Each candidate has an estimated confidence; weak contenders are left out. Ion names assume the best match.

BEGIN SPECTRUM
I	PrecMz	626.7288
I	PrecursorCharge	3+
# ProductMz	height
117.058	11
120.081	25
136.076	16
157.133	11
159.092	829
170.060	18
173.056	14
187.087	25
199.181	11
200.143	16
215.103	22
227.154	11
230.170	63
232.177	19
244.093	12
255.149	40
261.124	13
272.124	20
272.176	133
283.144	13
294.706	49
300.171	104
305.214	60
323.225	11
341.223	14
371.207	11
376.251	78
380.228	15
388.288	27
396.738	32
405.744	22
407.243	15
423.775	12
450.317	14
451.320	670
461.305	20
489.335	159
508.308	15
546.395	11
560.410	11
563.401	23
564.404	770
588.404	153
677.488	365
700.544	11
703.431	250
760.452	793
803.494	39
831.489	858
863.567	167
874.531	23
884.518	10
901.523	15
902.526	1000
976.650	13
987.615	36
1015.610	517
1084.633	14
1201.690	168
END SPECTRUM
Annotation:
* 451.320 = y1
* 564.404 = y2
* 677.488 = y3
* 863.567 = y4
* 976.650 = y5
* 376.251 = b1
* 489.335 = b2
* 588.404 = b3
* 703.431 = b4
* 760.452 = b5
* 831.489 = b6
* 902.526 = b7
* 1015.610 = b8
* 1201.690 = b9
* 546.395 = y2-H2O
* 423.775 = y4-NH3++
* 884.518 = b7-H2O
* 560.410 = a3
* 803.494 = a6
* 874.531 = a7
* 987.615 = a8
* 173.056 = int(DG)
* 215.103 = int(VD)
* 244.093 = int(DGA)
* 272.124 = int(VDG)
* 272.176 = int(LW-CO)
* 300.171 = int(LW)
* 371.207 = int(ALW)
* 159.092 = imm W
* 305.214 = intact tag
Candidates:
- [+304.2071]-ALVDGAALWLLK[+304.2071]	0.99
Modifications: a TMTpro tag on the N-terminus and a TMTpro tag on K12 | Mass error: +0.5 ppm | Explained intensity: 93% | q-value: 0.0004 | Protein match: F-box only protein 2 (LOC103059870, A0A9F2N8U4) | Location: 145-156

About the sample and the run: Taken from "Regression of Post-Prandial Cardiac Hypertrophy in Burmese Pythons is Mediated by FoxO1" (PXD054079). The sample was sourced from Python bivittatus. Sample details: material: heart ventricle tissue; mixed: pooled feeding timepoints (TMT multiplex). The digesting enzyme was trypsin. The peptides were measured on Q Exactive HF-X. Note that fragments of known charge are reported as if singly charged.